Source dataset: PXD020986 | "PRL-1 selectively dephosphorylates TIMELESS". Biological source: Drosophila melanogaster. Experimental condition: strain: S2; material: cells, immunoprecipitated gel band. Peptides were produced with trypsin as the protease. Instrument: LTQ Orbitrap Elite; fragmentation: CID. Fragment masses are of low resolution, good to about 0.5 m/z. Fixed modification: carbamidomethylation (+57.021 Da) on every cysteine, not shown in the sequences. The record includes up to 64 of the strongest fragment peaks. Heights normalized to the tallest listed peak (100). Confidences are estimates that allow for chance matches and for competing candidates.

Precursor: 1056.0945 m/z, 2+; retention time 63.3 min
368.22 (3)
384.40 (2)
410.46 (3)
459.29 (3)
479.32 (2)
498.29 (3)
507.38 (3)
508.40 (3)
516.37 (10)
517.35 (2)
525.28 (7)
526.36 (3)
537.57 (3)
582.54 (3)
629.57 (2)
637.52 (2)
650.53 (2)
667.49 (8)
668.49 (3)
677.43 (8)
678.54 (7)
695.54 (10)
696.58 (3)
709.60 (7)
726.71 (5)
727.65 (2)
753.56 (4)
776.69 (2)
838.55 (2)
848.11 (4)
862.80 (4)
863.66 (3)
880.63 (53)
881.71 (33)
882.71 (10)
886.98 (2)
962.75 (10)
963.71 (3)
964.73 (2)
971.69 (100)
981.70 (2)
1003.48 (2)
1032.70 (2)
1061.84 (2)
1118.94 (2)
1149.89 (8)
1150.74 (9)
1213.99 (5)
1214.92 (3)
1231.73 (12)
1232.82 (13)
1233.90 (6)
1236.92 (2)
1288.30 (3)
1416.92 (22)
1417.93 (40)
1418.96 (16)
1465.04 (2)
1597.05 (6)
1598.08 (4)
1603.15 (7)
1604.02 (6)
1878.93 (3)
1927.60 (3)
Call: GLPGLAGEPGLVGLPGPIGPAGSK (90%)
PTMs: none | Chemical formula: C96H159N25O28 | Mass error: -2.0 ppm | Intensity explained: 44% | Backbone bonds with an ion: 10 of 23
Labelled peaks: 410.46 is a5, 459.29 is y5, 498.29 is y6-18, 516.37 is y6, 517.35 is y6 isotope, 629.57 is y7, 667.49 is a8, 677.43 is b8-18, 695.54 is b8, 696.58 is b8 isotope, 726.71 is y8, 727.65 is y8 isotope, 880.63 is y10, 881.71 is y10 isotope, 962.75 is b11, 963.71 is b11 isotope, 1032.70 is y12-18, 1061.84 is b12, 1118.94 is b13, 1149.89 is y13, 1213.99 is b14-18, 1214.92 is b14-18 isotope, 1231.73 is b14, 1416.92 is y16, 1465.04 is b17-18, 1603.15 is y18, 1604.02 is y18 isotope